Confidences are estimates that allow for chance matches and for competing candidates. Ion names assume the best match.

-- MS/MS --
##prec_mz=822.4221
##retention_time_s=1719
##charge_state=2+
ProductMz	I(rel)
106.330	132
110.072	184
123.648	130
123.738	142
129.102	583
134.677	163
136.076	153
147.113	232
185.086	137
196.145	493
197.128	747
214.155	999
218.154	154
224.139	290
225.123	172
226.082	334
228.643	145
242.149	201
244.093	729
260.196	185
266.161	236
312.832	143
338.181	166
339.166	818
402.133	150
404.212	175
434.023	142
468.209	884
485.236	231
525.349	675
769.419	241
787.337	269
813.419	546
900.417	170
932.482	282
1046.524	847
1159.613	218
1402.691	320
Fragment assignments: 147.11 -> y1, 260.20 -> y2, 525.35 -> y4, 769.42 -> y6, 932.48 -> y7, 1046.52 -> y8, 1159.61 -> y9, 1402.69 -> y11, 242.15 -> b2, 485.24 -> b4, 129.10 -> y1-H2O, 224.14 -> b2-H2O, 225.12 -> b2-NH3, 338.18 -> b3-H2O, 339.17 -> b3-NH3, 468.21 -> b4-NH3, 214.16 -> a2, 813.42 -> precursor-H2O 2+, 226.08 -> int NE-H2O, 244.09 -> int NE, 266.16 -> int HK, 110.07 -> imm H, 136.08 -> imm Y
Potential peptides:
1. QLNEINYEDHKLK: almost certain, 99%
Modified residues: none; Monoisotopic mass: 1642.8315 Da; Precursor error: -1.1 ppm; Intensity explained: 74%; Bond coverage: 8 of 12; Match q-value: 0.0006; Protein match: Complement factor B (CFB, P00751); Protein's organism: Homo sapiens

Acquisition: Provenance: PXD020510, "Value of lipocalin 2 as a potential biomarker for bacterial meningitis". The biological source of the sample is Homo sapiens. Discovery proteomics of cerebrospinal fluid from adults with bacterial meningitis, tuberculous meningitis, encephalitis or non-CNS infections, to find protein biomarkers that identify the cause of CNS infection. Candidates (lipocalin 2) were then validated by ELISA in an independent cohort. Sample details: material: cerebrospinal fluid. Peptides were generated by digestion with trypsin. The instrument in this experiment was Q Exactive HF.